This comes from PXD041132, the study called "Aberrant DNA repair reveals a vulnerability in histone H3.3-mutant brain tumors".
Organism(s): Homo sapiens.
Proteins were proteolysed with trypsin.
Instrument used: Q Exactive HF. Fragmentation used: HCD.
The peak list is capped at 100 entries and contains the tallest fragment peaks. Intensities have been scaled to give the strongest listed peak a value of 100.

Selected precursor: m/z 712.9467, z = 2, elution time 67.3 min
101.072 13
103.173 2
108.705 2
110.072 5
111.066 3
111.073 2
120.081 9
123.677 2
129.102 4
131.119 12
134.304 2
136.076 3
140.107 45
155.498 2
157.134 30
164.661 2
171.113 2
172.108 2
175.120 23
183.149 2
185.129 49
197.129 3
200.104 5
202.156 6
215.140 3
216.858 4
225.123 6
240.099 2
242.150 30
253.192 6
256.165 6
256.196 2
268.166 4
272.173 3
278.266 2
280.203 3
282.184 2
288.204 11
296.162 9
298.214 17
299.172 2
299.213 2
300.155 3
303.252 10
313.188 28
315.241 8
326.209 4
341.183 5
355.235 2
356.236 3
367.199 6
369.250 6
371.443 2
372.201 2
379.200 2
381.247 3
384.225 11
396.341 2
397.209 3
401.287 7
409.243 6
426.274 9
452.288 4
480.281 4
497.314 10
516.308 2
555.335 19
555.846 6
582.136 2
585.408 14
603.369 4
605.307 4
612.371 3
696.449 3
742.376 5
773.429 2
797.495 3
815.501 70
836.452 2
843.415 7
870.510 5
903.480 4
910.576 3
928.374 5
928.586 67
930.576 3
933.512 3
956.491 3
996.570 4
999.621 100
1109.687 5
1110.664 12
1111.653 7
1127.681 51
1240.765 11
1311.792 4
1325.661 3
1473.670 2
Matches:
* LALQALTEK[Propionyl]LLR 90%
Chemical formula: C65H117N17O18
Mass error: +1.8 ppm
Protein: Cytoskeleton-associated protein 4 (CKAP4, Q07065)
Neutral mass: 1423.879 Da
Order taken from the database: T7-E8
Ion assignments: 999.621 y8, 815.501 y6, 928.586 y7, 1127.681 y9, 185.129 b2, 242.150 int. LQ, 157.134 a2, 313.188 int. ALQ, 175.120 y1, 555.335 y9-H2O^2, 298.214 b3, 585.408 y4, 101.072 immonium Q, 1110.664 y9-NH3, 384.225 int. ALQA, 1240.765 y10, 288.204 y2, 497.314 b5, 426.274 b4, 401.287 y3, 409.243 b4-NH3, 200.104 int. QA, 1311.792 y11, 480.281 b5-NH3, 280.203 b3-H2O, 910.576 y7-H2O, 215.140 int. LT, 696.449 y5-H2O, 197.129 int. LT-H2O, 797.495 y6-H2O, 612.371 y10-NH3^2, 172.108 int. QA-CO